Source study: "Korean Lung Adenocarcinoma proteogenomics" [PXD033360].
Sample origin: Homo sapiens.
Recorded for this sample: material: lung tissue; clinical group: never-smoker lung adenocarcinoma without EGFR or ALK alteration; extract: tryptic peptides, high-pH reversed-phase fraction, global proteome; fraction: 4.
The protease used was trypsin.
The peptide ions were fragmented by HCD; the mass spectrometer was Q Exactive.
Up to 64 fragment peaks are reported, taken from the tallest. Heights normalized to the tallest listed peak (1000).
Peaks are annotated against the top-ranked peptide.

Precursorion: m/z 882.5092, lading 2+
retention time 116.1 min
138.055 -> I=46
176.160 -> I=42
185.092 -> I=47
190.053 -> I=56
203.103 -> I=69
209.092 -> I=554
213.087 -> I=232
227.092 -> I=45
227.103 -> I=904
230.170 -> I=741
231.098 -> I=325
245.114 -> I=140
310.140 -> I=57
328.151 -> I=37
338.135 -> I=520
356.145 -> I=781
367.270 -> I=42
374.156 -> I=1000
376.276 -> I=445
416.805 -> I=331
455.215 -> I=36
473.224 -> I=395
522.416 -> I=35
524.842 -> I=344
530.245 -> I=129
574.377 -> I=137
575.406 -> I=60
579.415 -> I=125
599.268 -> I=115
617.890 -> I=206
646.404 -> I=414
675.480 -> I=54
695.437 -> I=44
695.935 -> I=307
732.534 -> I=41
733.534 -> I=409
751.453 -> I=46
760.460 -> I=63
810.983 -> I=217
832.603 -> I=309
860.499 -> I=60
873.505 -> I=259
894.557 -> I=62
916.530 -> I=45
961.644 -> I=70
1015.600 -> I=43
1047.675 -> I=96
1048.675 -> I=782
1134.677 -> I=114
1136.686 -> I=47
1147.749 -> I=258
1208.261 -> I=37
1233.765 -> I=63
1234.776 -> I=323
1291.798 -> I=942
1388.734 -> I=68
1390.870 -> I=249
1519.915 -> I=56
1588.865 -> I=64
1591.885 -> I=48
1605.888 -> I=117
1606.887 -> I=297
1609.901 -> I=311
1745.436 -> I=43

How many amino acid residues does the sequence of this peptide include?
12 residues long.

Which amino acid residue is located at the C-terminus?
The residue is lysine (K).

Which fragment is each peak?
376.276 y1 +K[TMT6plex]
733.534 y2 +K[TMT6plex]
832.603 y3 +V
961.644 y4 +E
1048.675 y5 +S
1147.749 y6 +V
574.377 y6(2+)
1234.776 y7 +S
617.890 y7(2+)
1291.798 y8 +G
646.404 y8(2+)
1390.870 y9 +V
695.935 y9(2+)
1519.915 y10 +E
760.460 y10(2+)
810.983 y11(2+) +T
245.114 b2 +[Acetyl]-TT
374.156 b3 +E
473.224 b4 +V
530.245 b5 +G
751.453 y10-H2O(2+)
227.103 b2-H2O
356.145 b3-H2O
455.215 b4-H2O
599.268 b6-H2O
873.505 parent-H2O(2+)
203.103 TE-CO internal
213.087 TE-H2O internal
231.098 TE internal
230.170 whole tag

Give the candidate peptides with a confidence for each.
1. [Acetyl]-TTEVGSVSEVK[TMT6plex]K[TMT6plex] (confidence 99%)

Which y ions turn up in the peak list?
y1, y2, y3, y4, y5, y6, y7, y8, y9, y10 and y11.

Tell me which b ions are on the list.
b2, b3, b4 and b5.

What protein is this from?
Band 4.1-like protein 2 (EPB41L2, O43491), residues 2 to 13.